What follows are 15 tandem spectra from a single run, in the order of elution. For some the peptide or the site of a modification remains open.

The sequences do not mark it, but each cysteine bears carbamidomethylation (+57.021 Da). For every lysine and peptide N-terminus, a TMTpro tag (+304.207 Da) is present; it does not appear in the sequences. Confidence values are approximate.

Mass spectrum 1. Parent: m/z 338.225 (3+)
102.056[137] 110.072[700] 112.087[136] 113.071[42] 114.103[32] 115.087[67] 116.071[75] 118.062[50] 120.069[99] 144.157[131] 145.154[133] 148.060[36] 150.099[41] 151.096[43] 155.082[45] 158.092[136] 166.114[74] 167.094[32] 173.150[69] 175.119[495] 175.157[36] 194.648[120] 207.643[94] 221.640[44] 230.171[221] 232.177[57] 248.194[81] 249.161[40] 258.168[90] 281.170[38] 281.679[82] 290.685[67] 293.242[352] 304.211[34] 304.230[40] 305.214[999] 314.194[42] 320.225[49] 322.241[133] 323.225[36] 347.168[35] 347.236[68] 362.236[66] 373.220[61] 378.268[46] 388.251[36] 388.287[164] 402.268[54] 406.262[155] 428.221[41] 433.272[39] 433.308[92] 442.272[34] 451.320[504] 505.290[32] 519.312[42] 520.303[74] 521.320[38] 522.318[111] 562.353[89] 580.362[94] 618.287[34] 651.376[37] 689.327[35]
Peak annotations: no ion series assigned
Possible sequences: no peptide assigned

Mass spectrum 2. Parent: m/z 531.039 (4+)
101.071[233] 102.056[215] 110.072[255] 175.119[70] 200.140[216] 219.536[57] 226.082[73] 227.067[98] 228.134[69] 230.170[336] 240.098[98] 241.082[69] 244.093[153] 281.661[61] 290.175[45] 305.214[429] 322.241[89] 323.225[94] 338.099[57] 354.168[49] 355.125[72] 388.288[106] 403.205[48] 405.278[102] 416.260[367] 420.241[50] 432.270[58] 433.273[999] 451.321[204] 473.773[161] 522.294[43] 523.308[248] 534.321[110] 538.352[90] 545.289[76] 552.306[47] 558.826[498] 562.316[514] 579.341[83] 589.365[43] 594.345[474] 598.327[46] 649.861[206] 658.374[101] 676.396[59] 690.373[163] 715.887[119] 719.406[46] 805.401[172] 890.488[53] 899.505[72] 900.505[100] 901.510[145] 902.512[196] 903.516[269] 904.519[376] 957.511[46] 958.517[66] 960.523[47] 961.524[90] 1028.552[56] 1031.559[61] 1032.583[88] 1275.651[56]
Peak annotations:
y1 +K 451.32
y4++ +SHR 416.26
y5++ +D 473.77
y6++ +V 523.31
y7++ +A 558.83
y8++ +A 594.35
y9++ +Q 658.37
y10++ +D 715.89
b1 +Q 433.27
b2 +E 562.32
b3 +Q 690.37
b4 +D 805.40
y9-NH3++ 649.86
b2-NH3 545.29
a1 405.28
a2 534.32
int QD 244.09
immonium Q 101.07
immonium E 102.06
immonium H 110.07
cleaved tag 305.21
Possible sequences: {"QEQDQAAVDSHRK with an M+1 precursor": "probable"}
Calculated monoisotopic mass: 2119.1267 Da
Cleavages seen: 10 of 12
Order taken from the database: S10-R12

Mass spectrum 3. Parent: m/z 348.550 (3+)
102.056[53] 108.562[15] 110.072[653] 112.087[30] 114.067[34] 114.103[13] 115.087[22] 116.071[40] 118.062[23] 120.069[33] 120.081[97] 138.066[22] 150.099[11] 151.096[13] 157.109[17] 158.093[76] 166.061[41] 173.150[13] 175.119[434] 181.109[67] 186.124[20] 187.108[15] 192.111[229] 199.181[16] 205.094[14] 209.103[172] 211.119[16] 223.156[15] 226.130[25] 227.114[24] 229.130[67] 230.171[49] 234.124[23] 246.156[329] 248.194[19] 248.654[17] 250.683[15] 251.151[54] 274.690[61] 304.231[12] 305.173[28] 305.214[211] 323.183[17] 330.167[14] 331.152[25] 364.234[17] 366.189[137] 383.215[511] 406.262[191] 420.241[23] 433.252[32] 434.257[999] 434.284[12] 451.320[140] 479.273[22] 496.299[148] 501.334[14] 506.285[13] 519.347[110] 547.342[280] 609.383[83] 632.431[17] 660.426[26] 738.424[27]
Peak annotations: no ion series assigned
Possible sequences: unidentified

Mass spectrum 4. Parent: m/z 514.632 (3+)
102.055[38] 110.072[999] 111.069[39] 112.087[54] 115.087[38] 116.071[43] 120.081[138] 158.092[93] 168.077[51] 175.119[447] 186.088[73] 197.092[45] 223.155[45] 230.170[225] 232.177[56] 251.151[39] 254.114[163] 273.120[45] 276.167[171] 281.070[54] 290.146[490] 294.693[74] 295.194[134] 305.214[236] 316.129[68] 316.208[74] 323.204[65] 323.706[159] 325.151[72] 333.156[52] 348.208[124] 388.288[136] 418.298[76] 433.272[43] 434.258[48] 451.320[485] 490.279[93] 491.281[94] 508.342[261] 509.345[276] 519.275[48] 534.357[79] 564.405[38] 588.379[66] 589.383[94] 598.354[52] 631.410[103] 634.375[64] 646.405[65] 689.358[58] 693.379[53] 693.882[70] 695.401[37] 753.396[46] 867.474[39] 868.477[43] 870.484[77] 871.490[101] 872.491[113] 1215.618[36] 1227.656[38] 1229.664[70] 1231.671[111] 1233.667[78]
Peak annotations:
y1 +R 175.12
y2 +D 290.15
b1 +L 418.30
b3 +TD 634.38
y1-NH3 158.09
y2-NH3 273.12
immonium R-NH3 112.09
cleaved tag 305.21
Possible sequences: {"LTDKADDR": "likely"}

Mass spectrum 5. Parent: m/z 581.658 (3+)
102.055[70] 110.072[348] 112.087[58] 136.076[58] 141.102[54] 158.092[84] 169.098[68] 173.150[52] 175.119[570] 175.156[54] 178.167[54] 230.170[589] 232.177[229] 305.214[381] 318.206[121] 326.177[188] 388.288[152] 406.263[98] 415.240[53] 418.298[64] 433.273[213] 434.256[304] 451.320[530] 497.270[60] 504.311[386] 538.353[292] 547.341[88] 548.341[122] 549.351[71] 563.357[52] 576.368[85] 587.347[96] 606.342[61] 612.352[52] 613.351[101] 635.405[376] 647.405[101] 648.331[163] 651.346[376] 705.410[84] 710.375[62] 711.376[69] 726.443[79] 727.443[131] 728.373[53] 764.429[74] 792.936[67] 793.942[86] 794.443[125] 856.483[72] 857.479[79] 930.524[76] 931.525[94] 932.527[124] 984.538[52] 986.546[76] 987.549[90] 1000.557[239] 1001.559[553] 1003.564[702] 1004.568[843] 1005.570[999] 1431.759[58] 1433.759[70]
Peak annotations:
y1 +K 451.32
y2 +S 538.35
y3 +P 635.41
y3++ 318.21
b1 +Q 433.27
b2 +A 504.31
b3 +M[+15.9949] 651.35
b4 +L 764.43
b3-CH4SO 587.35
immonium E 102.06
cleaved tag 305.21
Possible sequences: {"QAM[+15.9949]LEGSAPSK": "probable"}
Calculated monoisotopic mass: 1741.9530 Da
Cleavages seen: 7 of 10
Order taken from the database: E5-A8

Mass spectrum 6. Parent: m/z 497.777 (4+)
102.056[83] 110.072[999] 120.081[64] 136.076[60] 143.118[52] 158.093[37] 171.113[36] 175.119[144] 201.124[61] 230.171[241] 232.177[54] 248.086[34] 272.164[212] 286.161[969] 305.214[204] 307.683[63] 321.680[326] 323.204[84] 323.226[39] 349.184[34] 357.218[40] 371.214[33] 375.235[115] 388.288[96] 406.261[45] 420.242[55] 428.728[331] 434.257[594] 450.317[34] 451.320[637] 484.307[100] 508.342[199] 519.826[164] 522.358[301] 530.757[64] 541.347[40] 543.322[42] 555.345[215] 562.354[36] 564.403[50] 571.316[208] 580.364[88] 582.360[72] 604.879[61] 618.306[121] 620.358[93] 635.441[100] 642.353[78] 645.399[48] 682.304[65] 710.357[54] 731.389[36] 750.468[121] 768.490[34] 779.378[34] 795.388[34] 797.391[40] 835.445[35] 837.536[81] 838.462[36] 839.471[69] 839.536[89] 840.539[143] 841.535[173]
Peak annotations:
y1 +K 451.32
y2 +G 508.34
y3 +H 645.40
y3++ 323.20
b1 +D 420.24
b3 +M[+15.9949]D 682.30
b4 +I 795.39
b6++ +HQ 530.76
b3-CH4SO 618.31
b4-CH4SO 731.39
immonium H 110.07
cleaved tag 305.21
Possible sequences: {"DM[+15.9949]DIHQIAVHGK": "likely"}

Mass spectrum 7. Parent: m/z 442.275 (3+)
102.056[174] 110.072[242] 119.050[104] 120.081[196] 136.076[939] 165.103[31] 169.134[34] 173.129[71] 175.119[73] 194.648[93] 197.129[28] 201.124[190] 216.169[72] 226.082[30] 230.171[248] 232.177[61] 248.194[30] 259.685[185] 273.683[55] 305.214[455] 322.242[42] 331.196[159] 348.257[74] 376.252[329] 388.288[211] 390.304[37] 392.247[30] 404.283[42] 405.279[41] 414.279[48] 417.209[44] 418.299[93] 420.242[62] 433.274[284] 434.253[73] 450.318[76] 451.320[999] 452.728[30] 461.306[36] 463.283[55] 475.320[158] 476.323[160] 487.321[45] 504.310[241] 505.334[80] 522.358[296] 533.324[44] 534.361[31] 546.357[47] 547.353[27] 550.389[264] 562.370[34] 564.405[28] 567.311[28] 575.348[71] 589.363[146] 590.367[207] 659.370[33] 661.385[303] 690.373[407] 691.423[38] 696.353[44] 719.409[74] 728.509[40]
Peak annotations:
y1 +K 451.32
y2 +A 522.36
b1 +Q 433.27
b2 +A 504.31
b3 +A 575.35
b4 +D 690.37
y2-NH3 505.33
a1 405.28
a3 547.35
cleaved tag 305.21
Possible sequences: {"QAADLAK": "probable"}
Calculated monoisotopic mass: 1323.8007 Da
Cleavages seen: 6 of 6
Order taken from the database: none

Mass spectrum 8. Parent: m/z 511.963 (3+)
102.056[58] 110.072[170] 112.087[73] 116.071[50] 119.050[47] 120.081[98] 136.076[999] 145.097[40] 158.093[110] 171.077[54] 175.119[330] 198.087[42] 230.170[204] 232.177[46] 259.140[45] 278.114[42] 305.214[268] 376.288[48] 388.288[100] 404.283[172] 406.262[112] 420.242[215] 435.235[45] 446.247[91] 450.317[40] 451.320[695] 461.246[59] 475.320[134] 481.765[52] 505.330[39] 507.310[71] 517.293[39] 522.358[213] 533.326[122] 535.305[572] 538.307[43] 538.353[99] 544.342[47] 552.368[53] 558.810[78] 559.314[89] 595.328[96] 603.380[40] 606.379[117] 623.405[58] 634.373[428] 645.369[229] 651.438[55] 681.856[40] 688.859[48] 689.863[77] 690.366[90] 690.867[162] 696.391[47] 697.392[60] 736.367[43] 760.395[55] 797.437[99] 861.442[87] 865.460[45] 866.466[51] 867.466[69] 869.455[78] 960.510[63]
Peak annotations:
y1 +K 451.32
y2 +A 522.36
y3 +T 623.41
b1 +T 406.26
b2 +E 535.31
b3 +V 634.37
b4 +Y 797.44
y2-NH3 505.33
b2-H2O 517.29
a2 507.31
a3 606.38
int YN 278.11
immonium E 102.06
immonium Y 136.08
cleaved tag 305.21
Possible sequences: {"TEVYNTAK": "probable"}
Calculated monoisotopic mass: 1532.8696 Da
Cleavages seen: 7 of 7
Order taken from the database: none

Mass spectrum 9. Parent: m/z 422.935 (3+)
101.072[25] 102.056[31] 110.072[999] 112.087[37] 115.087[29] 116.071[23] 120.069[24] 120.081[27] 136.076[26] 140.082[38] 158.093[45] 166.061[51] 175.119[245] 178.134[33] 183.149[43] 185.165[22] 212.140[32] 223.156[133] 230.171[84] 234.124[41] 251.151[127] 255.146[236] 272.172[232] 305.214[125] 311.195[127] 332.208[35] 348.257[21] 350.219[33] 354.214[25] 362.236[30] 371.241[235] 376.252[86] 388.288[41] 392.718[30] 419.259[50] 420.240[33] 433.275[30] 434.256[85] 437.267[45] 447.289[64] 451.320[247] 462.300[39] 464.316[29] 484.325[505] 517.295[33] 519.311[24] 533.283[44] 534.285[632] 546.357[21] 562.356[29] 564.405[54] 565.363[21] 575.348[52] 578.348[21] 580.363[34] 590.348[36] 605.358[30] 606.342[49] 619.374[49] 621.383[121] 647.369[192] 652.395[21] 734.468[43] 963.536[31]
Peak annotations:
y1 +R 175.12
y2 +P 272.17
y3 +V 371.24
y4 +L 484.33
y6 +HI 734.47
y1-NH3 158.09
y2-NH3 255.15
y3-NH3 354.21
int HI-CO 223.16
int HI 251.15
immonium H 110.07
immonium R-NH3 112.09
cleaved tag 305.21
Possible sequences: {"IDHILVPR": "possible", "IDIHLVPR": "unlikely"}
Two adjacent residues could be the other way round.

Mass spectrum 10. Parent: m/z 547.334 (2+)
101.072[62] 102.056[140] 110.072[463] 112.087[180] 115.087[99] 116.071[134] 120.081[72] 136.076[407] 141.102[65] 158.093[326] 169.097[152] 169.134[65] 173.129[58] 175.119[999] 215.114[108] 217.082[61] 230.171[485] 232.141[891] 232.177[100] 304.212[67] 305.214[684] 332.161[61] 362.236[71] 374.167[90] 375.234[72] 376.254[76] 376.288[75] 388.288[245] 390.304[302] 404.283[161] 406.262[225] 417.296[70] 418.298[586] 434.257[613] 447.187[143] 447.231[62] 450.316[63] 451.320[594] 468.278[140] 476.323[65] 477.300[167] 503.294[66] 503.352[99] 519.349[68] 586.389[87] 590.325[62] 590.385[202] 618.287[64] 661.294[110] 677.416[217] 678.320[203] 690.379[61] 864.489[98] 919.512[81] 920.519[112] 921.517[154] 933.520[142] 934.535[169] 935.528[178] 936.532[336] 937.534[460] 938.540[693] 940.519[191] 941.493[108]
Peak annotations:
y1 +R 175.12
y6 690.38
b1 +V 404.28
b2 +V 503.35
b3 +S 590.39
y1-NH3 158.09
y3-NH3 374.17
a1 376.29
immonium E 102.06
immonium R-NH3 112.09
cleaved tag 305.21
Possible sequences: {"VVSLSER": "possible", "VVDTTVR": "unlikely"}
Another sequence also explains some of the peaks.

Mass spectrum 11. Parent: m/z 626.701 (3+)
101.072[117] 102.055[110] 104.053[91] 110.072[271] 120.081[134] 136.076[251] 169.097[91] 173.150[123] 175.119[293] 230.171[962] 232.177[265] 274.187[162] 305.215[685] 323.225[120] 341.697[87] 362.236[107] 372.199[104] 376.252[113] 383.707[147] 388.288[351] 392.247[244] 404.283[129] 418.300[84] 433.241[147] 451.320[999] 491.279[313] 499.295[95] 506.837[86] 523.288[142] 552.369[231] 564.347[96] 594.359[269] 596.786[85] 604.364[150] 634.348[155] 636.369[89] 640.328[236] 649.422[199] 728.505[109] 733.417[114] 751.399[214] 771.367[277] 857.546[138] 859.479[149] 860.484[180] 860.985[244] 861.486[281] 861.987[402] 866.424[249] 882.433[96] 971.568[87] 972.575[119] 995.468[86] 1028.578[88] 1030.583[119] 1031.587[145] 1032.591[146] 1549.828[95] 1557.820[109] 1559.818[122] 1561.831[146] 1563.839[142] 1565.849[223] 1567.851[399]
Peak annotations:
y1 +K 451.32
y3++ +EK 506.84
y4++ +D 564.35
b1 +S 392.25
b2 +M 523.29
b3 +L 636.37
b4 +D 751.40
b5 +D 866.42
b6 +E 995.47
immonium E 102.06
immonium M 104.05
cleaved tag 305.22
Possible sequences: {"SMLDDEKK": "probable"}
Calculated monoisotopic mass: 1877.0750 Da
Cleavages seen: 7 of 7
Order taken from the database: none

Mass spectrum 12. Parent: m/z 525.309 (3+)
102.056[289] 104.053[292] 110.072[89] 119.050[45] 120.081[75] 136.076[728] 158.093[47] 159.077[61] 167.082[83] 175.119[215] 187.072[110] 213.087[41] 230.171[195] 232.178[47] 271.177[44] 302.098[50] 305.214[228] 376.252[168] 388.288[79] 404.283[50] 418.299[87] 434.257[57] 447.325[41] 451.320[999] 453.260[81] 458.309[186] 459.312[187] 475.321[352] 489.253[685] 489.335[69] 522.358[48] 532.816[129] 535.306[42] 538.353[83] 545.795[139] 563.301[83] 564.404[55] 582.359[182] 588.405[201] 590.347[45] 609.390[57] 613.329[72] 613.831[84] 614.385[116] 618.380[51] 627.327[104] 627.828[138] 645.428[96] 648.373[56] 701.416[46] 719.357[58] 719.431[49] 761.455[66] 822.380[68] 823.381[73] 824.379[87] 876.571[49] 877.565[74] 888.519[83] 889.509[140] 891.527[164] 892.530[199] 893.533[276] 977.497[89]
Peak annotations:
y1 +K 451.32
y2 +Y 614.39
b1 +A 376.25
b2 +V 475.32
b3 +L 588.41
b4 +G 645.43
a2 447.33
int GED 302.10
immonium E 102.06
immonium Y 136.08
cleaved tag 305.21
Possible sequences: {"AVLGEDAYK": "probable"}
Calculated monoisotopic mass: 1572.9009 Da
Cleavages seen: 6 of 8
Order taken from the database: E5-A7

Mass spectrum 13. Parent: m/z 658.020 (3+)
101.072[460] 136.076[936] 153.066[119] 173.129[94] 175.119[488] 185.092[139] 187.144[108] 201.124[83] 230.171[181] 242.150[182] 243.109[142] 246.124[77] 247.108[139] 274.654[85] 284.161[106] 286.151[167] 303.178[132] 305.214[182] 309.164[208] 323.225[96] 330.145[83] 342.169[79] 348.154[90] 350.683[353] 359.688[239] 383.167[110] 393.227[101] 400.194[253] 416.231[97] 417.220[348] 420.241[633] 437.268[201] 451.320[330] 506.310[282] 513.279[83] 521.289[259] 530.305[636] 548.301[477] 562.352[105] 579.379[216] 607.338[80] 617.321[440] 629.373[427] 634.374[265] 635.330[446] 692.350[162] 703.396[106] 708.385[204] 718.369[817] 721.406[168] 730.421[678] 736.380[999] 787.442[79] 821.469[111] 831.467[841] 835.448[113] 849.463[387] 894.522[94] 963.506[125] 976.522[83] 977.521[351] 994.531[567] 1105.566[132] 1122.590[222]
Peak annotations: no ion series assigned
Possible sequences: no confident match

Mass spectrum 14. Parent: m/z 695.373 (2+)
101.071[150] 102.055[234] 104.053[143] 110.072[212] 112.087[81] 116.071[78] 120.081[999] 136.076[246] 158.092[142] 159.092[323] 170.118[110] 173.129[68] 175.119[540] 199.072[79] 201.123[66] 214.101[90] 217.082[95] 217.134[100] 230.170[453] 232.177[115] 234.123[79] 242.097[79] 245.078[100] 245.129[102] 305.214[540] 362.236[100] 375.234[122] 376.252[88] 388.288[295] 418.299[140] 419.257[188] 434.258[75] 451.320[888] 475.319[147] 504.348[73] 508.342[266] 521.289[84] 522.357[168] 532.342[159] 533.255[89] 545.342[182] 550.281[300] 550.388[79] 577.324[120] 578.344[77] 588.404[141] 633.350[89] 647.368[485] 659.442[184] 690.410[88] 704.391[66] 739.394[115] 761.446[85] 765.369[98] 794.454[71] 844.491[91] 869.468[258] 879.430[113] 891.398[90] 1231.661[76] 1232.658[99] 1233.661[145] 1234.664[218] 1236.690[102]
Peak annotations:
y1 +R 175.12
y3 +SL 375.23
b2 +TD 521.29
b4 +FA 739.39
y1-NH3 158.09
immonium E 102.06
immonium R-NH3 112.09
immonium F 120.08
cleaved tag 305.21
Possible sequences: {"TDFAFESLR": "possible"}

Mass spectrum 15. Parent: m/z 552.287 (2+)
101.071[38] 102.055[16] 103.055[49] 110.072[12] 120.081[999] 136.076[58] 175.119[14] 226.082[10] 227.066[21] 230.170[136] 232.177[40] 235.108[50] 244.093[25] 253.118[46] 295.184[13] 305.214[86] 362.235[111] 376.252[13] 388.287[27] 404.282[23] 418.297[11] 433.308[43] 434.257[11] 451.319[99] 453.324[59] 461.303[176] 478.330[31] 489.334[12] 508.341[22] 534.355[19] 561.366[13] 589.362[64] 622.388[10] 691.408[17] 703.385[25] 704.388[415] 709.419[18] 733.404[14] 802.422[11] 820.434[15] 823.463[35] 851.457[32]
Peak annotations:
y2 +FS 253.12
b1 +G 362.24
b2 +V 461.30
b3 +Q 589.36
b4 +D 704.39
b5 +F 851.46
y2-H2O 235.11
a2 433.31
a3 561.37
a5 823.46
int QD 244.09
immonium Q 101.07
immonium F 120.08
cleaved tag 305.21
Possible sequences: {"GVQDFFS": "likely"}

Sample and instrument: The origin of the sample is Arabidopsis thaliana. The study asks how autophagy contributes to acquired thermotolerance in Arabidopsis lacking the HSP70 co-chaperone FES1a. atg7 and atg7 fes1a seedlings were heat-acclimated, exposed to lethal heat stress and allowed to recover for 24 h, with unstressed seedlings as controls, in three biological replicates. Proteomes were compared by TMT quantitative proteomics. The sample: material: seedlings; medium: MS solid medium. Protease: trypsin. Recorded with HCD fragmentation (instrument: Q Exactive HF).